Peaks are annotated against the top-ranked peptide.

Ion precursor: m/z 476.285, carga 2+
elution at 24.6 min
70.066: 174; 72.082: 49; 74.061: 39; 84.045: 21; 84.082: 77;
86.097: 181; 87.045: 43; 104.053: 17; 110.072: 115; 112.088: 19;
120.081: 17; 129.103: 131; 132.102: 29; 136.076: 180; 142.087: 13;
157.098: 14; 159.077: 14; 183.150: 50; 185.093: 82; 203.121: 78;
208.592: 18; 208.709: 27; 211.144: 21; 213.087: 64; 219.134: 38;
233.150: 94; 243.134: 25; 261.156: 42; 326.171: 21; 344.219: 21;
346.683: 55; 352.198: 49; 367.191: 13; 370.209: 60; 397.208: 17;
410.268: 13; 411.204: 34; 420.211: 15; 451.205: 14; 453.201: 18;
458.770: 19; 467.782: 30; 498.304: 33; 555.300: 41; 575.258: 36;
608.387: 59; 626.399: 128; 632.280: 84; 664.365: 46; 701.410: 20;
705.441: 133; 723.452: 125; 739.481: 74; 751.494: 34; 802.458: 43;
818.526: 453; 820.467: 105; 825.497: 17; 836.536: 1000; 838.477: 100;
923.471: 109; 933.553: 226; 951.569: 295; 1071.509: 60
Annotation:
y7 836.54
y7-H2O 818.53
parent 951.57
imm L/I 86.10
imm P 70.07
int(PLKKHT) 705.44
y5 626.40
imm H 110.07
b7 820.47
y2 233.15
a2 185.09
imm K-NH3 84.08
y6 739.48
b2 213.09
y3 370.21
y5-H2O 608.39
int(PL-CO) 183.15
y3-H2O 352.20
b7-H2O 802.46
imm T 74.06
y4 498.30
y1 132.10
b3 326.17
int(PL) 211.14
b6-H2O 701.41
Leading candidate: DPLKKHTL (confidence 0.99)
Monoisotopic mass: 950.5549 Da
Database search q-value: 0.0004
Source protein: General transcription factor 3C polypeptide 1 (GTF3C1, Q12789)
Residues: 936-943
Taxon: Homo sapiens
Observed mass: 950.555 Da
Residues whose order the peaks leave open: none

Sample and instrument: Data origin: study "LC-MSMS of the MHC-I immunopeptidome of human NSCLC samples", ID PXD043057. Material from Homo sapiens was analysed. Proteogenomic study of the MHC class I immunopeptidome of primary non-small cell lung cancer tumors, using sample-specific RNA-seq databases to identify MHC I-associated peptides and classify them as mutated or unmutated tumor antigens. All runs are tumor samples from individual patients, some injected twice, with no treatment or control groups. Conditions of this sample: material: lung tumor tissue; clinical group: non-small cell lung carcinoma; extract: MHC class I immunoprecipitation (W6/32), eluted peptides. Protease digestion: not performed. Measured on orbitrap.